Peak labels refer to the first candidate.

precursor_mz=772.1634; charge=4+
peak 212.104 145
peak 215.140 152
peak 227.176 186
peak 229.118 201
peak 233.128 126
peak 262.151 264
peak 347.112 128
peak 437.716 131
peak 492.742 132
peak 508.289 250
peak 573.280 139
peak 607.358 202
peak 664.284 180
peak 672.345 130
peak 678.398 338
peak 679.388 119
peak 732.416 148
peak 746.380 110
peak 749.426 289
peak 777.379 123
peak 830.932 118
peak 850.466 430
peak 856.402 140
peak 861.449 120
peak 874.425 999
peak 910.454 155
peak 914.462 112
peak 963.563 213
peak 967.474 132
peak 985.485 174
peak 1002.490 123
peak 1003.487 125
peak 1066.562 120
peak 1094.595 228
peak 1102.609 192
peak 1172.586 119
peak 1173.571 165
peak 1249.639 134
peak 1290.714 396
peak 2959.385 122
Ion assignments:
b(2)	227.18
y(4)	508.29
y(5)	607.36
y(6)	678.40
y(7)-17	732.42
y(7)	749.43
y(8)	850.47
b(9)	910.45
y(9)	963.56
y(10)	1094.60
y(12)	1290.71
Top hit: LIAEGPAEELNLTTNTQPVMLTAAVAVYR (confidence 90%)
Mods: none | Elemental formula: C136H225N35O44S | Mass error: +2.6 ppm | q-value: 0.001 | Protein match: Malonyl CoA-acyl carrier protein transacylase (fabD, Q1LKM0) | Residues: 45-73 | Organism: Cupriavidus metallidurans | Observed mass: 3084.624 Da

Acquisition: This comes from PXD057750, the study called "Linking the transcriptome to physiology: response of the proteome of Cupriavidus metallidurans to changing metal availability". The biological material was derived from Cupriavidus metallidurans CH34. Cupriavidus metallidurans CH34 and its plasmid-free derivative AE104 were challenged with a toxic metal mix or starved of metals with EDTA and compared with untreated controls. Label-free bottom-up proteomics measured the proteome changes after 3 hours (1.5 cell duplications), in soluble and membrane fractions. Recorded for this sample: medium: Tris-buffered mineral salt medium with sodium gluconate. Proteins were cut into peptides with trypsin. Setup: Orbitrap Exploris 480, HCD.